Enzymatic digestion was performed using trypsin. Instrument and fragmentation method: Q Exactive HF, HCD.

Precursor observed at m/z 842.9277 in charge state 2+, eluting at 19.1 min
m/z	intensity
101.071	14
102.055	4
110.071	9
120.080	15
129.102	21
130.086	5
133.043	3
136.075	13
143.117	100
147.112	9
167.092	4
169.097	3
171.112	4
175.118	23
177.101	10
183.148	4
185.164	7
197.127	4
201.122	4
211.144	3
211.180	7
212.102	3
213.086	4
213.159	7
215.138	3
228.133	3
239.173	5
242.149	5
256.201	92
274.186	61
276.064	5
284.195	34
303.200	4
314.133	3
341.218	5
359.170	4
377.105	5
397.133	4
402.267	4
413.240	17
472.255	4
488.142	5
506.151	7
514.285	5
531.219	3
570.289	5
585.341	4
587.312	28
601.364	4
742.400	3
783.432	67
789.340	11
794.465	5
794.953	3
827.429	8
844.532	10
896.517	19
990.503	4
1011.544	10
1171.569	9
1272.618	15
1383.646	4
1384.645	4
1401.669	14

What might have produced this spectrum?
  [+57.0215]-LLETC[+57.0215]DIPVPTDVR | high

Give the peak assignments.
{"102.06": "Imm-E", "133.04": "Imm-C(cam)", "143.12": "a1", "171.11": "b1", "175.12": "y1", "183.15": "int IP-CO", "197.13": "int PV", "211.14": "int IP", "256.20": "a2", "274.19": "y2", "276.06": "int C[+57.0215]D", "284.20": "b2", "314.13": "int PTD", "413.24": "b3", "506.15": "int ETC[+57.0215]D", "514.29": "b4", "570.29": "y5-NH3", "587.31": "y5", "783.43": "y7", "789.34": "b6", "896.52": "y8", "1011.54": "y9", "1171.57": "y10", "1272.62": "y11", "1383.65": "y12-H2O", "1384.65": "y12-NH3", "1401.67": "y12"}

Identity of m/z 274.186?
The ion at m/z 274.186 is y2, corresponding to the last 2 residues (VR), charge 1+.